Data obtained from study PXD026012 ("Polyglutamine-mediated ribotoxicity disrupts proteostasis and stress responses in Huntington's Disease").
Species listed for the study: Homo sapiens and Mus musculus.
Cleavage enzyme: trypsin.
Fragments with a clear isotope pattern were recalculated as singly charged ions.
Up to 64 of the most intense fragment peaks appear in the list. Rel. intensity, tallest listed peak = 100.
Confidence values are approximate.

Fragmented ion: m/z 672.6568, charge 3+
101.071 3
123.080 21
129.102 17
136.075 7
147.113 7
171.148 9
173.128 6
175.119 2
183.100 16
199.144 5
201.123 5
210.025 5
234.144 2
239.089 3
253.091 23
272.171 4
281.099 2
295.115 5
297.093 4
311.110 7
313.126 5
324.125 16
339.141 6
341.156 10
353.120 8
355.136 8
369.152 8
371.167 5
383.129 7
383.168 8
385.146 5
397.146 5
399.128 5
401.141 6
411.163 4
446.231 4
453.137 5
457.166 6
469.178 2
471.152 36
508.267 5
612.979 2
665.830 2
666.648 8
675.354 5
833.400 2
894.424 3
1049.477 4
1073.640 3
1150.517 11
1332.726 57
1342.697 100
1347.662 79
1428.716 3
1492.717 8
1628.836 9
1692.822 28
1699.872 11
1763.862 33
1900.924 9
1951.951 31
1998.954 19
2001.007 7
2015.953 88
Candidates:
- DHASIQM(ox)NVAEVDRTTGR [0.90]
Modified residues: oxidation on M7
Calculated mass: 2014.9491 Da
Mass error: -0.2 ppm
Backbone bonds with an ion: 6 of 17
Measured neutral mass: 2014.949 Da
Peak assignments:
175.119	y1
1492.717	y13
1692.822	y15
1763.862	y16
1900.924	y17
253.091	b2
324.125	b3
411.163	b4
1428.716	y13-CH4SO
1628.836	y15-CH4SO
1699.872	y16-CH4SO
383.168	a4
666.648	parent-H2O 3+
2015.953	parent
101.071	imm(Q)